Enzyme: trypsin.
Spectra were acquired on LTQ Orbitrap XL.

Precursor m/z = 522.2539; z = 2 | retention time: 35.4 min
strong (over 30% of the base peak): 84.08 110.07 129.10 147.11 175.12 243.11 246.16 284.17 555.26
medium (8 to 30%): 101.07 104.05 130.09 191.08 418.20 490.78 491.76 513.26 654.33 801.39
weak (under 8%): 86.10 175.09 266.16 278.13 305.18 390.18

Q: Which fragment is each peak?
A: {"imm(Q)": 101.07, "imm(H)": 110.07, "y1": 175.12, "b3": 243.11, "y2": 246.16, "y5²⁺": 278.13, "b4": 390.18, "y4": 418.20, "y5": 555.26, "y6": 654.33, "y7": 801.39}

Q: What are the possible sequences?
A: GGQFVHGDAR
Estimated probability: 99%

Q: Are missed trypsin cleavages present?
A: No.